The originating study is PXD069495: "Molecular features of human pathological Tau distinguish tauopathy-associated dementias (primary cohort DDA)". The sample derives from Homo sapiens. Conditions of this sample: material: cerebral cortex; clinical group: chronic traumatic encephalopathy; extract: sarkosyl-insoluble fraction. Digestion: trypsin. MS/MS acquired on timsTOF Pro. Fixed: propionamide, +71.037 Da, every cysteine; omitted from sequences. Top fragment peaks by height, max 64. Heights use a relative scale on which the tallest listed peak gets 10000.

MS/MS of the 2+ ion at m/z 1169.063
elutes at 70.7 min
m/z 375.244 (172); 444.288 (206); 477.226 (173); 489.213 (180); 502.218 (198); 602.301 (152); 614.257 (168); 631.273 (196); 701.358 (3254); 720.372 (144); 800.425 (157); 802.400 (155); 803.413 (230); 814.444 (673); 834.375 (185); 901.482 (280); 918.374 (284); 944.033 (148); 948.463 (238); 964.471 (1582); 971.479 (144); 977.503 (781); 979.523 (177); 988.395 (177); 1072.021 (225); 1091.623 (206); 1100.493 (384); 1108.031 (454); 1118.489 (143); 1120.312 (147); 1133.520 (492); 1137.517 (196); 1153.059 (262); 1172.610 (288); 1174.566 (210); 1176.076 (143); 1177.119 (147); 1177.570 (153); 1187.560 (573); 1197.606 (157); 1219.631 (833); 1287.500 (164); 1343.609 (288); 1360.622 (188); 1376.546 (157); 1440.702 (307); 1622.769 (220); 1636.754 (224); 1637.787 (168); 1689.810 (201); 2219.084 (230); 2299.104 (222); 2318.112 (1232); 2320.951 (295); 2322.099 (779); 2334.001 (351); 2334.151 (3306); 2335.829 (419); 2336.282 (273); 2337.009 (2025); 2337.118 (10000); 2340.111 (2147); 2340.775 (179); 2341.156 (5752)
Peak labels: 701.358 [y6] | 814.444 [y7 +I] | 977.503 [y8 +Y] | 1219.631 [y10 +EI] | 502.218 [b5] | 631.273 [b6 +E] | 918.374 [b9 +SAE] | 1118.489 [b11 +SI] | 1360.622 [b13 +EI] | 1636.754 [b15 +YI] | 1689.810 [y15-17] | 988.395 [b10-17] | 1100.493 [b11-18] | 1343.609 [b13-17] | 2337.118 [prec]
Assignment: QNSATESAESIEIYIPEAQTR (0.90)
Elemental formula: C98H157N27O39
Matched intensity: 40%
Cleavages seen: 7 of 20
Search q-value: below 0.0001
Source protein: Disks large-associated protein 1 (DLGAP1, O14490)
Position in protein: 956-976
Protein's organism: Homo sapiens
Precursor neutral mass: 2336.111 Da
Residues whose order the peaks leave open: Q1-T5, S7-E9, S10-I11, E12-I13, P16-R21